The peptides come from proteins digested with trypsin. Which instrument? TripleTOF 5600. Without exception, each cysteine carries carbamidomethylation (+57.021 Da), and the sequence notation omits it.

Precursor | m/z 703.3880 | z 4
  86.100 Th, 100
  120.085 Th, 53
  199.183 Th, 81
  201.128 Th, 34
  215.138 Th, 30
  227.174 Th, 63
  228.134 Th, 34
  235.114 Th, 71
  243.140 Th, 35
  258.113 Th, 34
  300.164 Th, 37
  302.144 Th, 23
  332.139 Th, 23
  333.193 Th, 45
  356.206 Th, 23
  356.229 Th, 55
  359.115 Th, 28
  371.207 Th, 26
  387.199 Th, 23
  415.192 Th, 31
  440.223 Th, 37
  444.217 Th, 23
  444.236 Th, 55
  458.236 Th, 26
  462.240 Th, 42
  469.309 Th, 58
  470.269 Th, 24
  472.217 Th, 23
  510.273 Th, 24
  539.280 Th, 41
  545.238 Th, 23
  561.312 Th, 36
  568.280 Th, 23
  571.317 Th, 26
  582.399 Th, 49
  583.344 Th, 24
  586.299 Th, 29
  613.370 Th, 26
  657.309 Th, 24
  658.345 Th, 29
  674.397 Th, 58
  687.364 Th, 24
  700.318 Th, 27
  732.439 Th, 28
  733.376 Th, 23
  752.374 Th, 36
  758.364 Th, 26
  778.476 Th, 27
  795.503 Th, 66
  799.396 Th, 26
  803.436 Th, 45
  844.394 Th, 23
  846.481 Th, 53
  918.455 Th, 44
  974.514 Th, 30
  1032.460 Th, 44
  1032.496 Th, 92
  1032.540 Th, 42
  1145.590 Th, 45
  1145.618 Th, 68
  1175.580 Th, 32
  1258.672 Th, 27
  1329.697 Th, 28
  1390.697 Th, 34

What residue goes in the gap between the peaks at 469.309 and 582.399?
Spacing 113.090 -> leucine or isoleucine (L/I), residue mass 113.084.

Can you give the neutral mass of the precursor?
First m/z − 1.00728, then × 4: 2809.523 Da.

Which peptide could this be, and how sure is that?
IIELLNVTELTQNALINDELVEWK
Confidence in the match: 99%

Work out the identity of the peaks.
199.183 a2; 227.174 b2; 333.193 y2; 444.217 y3-H2O; 462.240 y3; 469.309 b4; 561.312 y4; 582.399 b5; 674.397 y5; 778.476 b7-NH3; 795.503 b7; 803.436 y6; 918.455 y7; 1032.496 y8; 1145.590 y9; 1258.672 y10; 1329.697 y11

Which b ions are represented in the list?
b2, b4, b5 and b7.

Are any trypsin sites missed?
Count: 0.

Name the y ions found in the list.
y2, y3, y4, y5, y6, y7, y8, y9, y10 and y11.

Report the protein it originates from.
Signal transducer and activator of transcription 1-alpha/beta (STAT1, P42224), residues 217 to 240.